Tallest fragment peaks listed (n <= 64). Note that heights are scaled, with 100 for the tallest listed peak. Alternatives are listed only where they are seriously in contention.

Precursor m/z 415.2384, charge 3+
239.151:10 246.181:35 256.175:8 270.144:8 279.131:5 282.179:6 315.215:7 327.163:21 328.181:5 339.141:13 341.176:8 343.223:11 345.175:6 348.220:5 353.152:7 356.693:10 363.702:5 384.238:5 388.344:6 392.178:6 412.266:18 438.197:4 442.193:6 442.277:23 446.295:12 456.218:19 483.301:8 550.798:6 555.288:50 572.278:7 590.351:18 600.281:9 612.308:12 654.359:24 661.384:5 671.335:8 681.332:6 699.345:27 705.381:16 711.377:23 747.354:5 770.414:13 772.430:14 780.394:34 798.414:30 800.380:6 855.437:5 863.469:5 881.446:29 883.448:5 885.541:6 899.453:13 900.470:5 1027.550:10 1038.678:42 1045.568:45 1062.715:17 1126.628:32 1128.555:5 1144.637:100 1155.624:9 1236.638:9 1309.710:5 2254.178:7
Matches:
1) VVRSPDGSVTVK - very high, 99%
Calculated monoisotopic mass: 1242.6932 Da
Share of listed intensity explained: 47%
Bond coverage: 8 of 11
Taxon: Saccharomyces cerevisiae
Order not shown by the fragments: R3-S4, V9-T10, V11-K12
Interpreted peaks: y2 at 246.181; internal GSVT at 345.175; b4 at 442.277; y4 at 446.295; internal RSPD at 456.218; y6 at 590.351; b6 at 654.359; y7 at 705.381; b7 at 711.377; a8 at 770.414; b8-H2O at 780.394; b8 at 798.414; y10-H2O at 1027.550; y10 at 1045.568; y11-H2O at 1126.628; y11 at 1144.637

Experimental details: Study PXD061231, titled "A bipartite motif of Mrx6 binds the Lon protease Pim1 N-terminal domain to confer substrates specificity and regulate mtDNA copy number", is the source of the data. Source species: Saccharomyces cerevisiae. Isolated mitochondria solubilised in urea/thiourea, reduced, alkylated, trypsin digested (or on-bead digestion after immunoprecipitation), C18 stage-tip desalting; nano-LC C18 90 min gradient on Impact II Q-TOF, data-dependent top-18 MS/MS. Sample details: material: mitochondria. Cleavage enzyme: trypsin. Acquisition instrument: impact II. Where isotope peaks gave a fragment's charge, it was converted to its singly charged m/z.